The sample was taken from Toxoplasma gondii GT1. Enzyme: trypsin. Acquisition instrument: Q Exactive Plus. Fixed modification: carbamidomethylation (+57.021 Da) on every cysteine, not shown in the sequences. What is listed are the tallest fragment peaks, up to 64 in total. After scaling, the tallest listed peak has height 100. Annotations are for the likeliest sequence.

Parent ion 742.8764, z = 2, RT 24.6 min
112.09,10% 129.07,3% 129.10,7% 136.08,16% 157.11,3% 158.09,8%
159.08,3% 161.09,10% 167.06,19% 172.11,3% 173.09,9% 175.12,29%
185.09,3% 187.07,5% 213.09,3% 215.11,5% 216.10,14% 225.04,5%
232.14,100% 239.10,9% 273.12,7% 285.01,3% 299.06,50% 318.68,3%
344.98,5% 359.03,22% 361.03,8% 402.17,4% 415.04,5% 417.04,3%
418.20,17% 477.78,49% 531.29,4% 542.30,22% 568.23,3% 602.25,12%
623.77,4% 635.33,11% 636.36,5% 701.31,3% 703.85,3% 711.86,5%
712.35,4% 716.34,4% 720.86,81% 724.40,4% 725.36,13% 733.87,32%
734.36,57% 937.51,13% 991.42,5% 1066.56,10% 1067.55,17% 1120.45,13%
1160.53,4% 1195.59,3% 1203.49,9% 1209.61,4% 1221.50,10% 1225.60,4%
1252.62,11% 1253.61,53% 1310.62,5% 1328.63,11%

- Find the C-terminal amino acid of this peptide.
  It is arginine (R).

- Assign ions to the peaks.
  y1 +R 175.12; y2 +G 232.14; y4 +GE 418.20; y5 +L 531.29; y9(2+) 477.78; y10(2+) +E 542.30; y12(2+) +GE 635.33; b2 +TN 216.10; b3 +G 273.12; b4 +E 402.17; b10 1067.55; b12 +GE 1253.61; b13 +G 1310.62; y1-H2O 157.11; y1-NH3 158.09; y2-NH3 215.11; y7-NH3 724.40; y9-NH3 937.51; y10-NH3 1066.56; y12-NH3 1252.62; precursor-H2O(2+) 733.87; precursor-NH3(2+) 734.36; internal-GE-CO 159.08; internal-GE 187.07; immonium R-NH3 112.09

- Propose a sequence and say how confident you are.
  TNGEEGRPLLGEGR (confidence 99%)

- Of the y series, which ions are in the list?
  y1, y2, y4, y5, y9, y10 and y12.

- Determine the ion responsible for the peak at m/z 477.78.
  The peak at m/z 477.78 belongs to y9(2+), i.e. the last 9 residues (GRPLLGEGR), charge 2+.